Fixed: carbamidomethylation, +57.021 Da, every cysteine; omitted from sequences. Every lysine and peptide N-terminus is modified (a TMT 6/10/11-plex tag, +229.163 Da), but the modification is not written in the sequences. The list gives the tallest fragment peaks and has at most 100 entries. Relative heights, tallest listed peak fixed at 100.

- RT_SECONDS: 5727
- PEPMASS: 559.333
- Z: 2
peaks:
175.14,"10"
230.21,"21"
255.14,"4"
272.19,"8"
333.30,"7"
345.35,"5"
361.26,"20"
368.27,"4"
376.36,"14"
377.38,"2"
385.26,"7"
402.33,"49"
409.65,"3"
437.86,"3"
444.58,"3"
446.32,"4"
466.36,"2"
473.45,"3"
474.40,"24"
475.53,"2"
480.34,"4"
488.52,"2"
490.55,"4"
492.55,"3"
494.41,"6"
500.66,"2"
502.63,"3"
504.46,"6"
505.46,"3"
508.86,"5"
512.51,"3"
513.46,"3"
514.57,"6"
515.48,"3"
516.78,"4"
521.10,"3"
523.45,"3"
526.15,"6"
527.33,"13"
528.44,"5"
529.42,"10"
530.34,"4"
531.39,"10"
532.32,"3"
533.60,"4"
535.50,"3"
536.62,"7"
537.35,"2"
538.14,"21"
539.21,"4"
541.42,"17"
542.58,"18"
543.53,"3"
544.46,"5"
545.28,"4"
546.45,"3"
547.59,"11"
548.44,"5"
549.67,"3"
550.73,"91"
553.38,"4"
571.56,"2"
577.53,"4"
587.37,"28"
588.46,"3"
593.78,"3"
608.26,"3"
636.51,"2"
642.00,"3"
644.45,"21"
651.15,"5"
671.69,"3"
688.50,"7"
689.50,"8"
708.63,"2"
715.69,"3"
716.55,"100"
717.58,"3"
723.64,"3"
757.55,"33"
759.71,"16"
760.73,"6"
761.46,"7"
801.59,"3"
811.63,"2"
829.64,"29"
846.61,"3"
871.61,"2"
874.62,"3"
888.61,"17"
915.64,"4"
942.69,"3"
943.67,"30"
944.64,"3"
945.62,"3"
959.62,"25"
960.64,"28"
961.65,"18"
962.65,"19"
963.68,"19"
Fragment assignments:
175.14  y1 +R
402.33  y3 +IN
531.39  y4 +E
644.45  y5 +L
757.55  y6 +L
361.26  b1 +M
474.40  b2 +L
587.37  b3 +L
716.55  b4 +E
829.64  b5 +I
943.67  b6 +N
272.19  y2-NH3
385.26  y3-NH3
513.46  y4-H2O
811.63  b5-H2O
333.30  a1
446.32  a2
550.73  precursor-H2O++
475.53  b2 isotope
532.32  y4 isotope
588.46  b3 isotope
717.58  b4 isotope
944.64  b6 isotope
Best match: MLLEINR - 99%
Mods: only the fixed ones
Chemical formula: C46[13C]4H89N12[15N]O13S
Intensity explained: 49%
Bond coverage: 6 of 6
Organism: Homo sapiens
Order taken from the database: none

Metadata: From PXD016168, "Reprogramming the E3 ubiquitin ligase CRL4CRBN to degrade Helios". The sample was obtained from Homo sapiens. Sample conditions: run type: fraction series; strain: Jurkat; material: cells; health: T-cell acute lymphoblastic leukemia cell line; time: 4 hours; tmt channels: vehicle (DMSO) x3, ALV1 1 µM, ALV2 1 µM; fraction: 18. Protein digestion was performed with trypsin. Acquisition details: instrument Orbitrap Fusion Lumos, fragmentation CID. Expect fragment mass errors of up to 0.5 m/z.